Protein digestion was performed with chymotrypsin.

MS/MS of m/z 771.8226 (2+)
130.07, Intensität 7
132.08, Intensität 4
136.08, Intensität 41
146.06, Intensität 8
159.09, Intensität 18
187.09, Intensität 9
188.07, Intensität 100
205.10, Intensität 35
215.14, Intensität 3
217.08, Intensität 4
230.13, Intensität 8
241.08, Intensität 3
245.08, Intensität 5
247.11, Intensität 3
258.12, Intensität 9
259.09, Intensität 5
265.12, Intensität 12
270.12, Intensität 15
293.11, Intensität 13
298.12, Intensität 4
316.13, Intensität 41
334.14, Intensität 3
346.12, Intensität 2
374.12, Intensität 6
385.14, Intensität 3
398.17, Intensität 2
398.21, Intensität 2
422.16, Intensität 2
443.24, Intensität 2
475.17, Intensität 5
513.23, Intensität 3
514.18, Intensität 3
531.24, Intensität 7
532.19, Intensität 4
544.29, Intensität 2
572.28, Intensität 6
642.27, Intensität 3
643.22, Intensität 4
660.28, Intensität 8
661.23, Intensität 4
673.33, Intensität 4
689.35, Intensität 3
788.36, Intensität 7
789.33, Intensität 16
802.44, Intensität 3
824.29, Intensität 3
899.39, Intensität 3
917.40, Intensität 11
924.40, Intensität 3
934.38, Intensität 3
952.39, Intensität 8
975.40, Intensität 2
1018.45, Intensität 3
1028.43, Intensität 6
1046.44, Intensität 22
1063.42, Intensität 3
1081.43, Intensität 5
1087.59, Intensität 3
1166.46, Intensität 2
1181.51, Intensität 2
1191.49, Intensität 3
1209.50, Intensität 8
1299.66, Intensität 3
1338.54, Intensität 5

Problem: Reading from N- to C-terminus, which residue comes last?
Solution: W, that is, tryptophan.

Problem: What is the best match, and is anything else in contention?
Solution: AWKGETDEEYEW
How sure: secure

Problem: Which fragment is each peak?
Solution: 136.08 (imm. Y), 159.09 (imm. W), 187.09 (y_1-H2O), 205.10 (y_1), 217.08 (int. TD), 230.13 (a_2), 241.08 (int. EE-H2O), 245.08 (int. DE), 258.12 (b_2), 259.09 (int. EE), 265.12 (int. EY-CO), 293.11 (int. EY), 316.13 (y_2-H2O), 334.14 (y_2), 346.12 (int. ETD), 374.12 (int. DEE), 422.16 (int. EEY), 443.24 (b_4), 475.17 (int. ETDE), 544.29 (a_5), 572.28 (b_5), 673.33 (b_6), 788.36 (b_7), 899.39 (b_8-H2O), 917.40 (b_8), 1018.45 (a_9), 1028.43 (b_9-H2O), 1046.44 (b_9), 1181.51 (a_10), 1191.49 (b_10-H2O), 1209.50 (b_10), 1338.54 (b_11)

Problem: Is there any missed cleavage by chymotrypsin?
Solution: 2, namely after W2 and Y10.

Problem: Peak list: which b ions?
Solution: b2, b4, b5, b6, b7, b8, b9, b10 and b11.